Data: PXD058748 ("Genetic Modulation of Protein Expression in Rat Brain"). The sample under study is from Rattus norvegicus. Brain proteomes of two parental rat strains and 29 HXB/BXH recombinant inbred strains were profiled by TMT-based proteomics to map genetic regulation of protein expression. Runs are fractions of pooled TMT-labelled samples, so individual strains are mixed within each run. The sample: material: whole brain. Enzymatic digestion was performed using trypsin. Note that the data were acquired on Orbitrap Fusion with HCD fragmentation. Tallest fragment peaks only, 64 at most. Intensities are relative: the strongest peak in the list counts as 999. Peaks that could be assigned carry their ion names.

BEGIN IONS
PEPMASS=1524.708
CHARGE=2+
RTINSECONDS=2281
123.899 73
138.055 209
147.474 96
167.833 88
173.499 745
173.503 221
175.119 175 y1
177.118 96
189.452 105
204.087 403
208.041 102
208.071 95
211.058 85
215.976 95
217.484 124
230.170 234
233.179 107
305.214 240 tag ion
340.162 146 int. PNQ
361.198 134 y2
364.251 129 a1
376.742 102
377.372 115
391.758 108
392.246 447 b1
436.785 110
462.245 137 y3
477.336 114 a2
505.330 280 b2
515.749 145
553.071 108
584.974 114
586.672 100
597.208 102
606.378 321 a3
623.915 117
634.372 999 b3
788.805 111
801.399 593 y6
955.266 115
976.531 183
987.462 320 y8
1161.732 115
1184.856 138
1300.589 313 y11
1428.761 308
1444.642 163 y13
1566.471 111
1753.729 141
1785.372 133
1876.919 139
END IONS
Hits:
- (+304.21)-SLEPESQQNSAEGSPSEGEPNQTWR: 0.90
Elemental formula: C120[13C]7H195N35[15N]2O50
Intensity explained: 45%
Bonds covered: 10 of 24
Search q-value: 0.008
Protein match: HID1 domain containing (Hid1, D4A0C3)
Position in protein: 640-664
Species: Rattus norvegicus